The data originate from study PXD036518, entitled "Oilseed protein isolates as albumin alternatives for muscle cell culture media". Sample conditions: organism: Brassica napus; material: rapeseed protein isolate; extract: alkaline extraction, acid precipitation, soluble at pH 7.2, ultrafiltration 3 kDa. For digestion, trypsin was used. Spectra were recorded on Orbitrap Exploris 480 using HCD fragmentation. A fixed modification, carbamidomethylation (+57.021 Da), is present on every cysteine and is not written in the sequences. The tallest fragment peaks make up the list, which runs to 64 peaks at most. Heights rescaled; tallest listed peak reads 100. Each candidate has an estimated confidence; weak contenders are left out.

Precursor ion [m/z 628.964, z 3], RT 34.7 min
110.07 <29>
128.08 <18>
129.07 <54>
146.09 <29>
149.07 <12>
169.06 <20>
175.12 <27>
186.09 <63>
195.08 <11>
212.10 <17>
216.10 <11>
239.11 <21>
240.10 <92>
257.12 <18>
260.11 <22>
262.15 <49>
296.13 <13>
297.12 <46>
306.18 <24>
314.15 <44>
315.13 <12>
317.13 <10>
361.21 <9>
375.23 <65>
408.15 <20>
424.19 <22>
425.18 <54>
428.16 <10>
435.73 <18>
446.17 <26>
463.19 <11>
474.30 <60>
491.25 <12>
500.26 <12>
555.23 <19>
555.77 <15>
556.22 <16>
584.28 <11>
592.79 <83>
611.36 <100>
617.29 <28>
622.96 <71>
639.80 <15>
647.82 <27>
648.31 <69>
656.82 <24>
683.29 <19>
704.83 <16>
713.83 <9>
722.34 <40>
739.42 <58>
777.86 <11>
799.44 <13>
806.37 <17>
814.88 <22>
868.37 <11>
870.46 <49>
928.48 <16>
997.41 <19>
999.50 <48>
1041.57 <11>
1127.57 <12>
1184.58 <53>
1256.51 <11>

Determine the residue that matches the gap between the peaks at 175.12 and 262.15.
That is a gap of 87.03, so it matches serine (S) (residue mass 87.03).

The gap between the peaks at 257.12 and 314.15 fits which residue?
The two peaks differ by 57.03; this matches glycine (G), residue mass 57.02.

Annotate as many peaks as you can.
y1 +R = 175.12; y2 +S = 262.15; y3 +I = 375.23; y4 +V = 474.30; y5 +H = 611.36; y5 2+ = 306.18; y6 +Q = 739.42; y7 +M = 870.46; y7 2+ = 435.73; y8 +Q(+0.98) = 999.50; y8 2+ = 500.26; y9 +Q = 1127.57; y10 +G = 1184.58; y10 2+ = 592.79; y11 2+ +Q = 656.82; y12 2+ +M = 722.34; y14 2+ +GQ = 814.88; b2 +QQ = 257.12; b3 +G = 314.15; y6-H2O 2+ = 361.21; y8-H2O 2+ = 491.25; y9-NH3 2+ = 555.77; y10-NH3 2+ = 584.28; y11-H2O 2+ = 647.82; y11-NH3 2+ = 648.31; y12-NH3 2+ = 713.83; y13-NH3 2+ = 777.86; y14-NH3 2+ = 806.37; b2-H2O = 239.11; b2-NH3 = 240.10; b3-H2O = 296.13; b3-NH3 = 297.12; b4-H2O = 424.19; b4-NH3 = 425.18; b5-H2O = 555.23; b5-NH3 = 556.22; b6-H2O = 683.29; b8-H2O = 868.37; b9-H2O = 997.41; b11-H2O = 1256.51; precursor-H2O 3+ = 622.96; int(QG) = 186.09; int(QM) = 260.11; int(GQQ(+0.98)) = 315.13; int(GQM) = 317.13; H immonium = 110.07

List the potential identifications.
- QQGQMQGQQ(+0.98)MQHVISR (99%)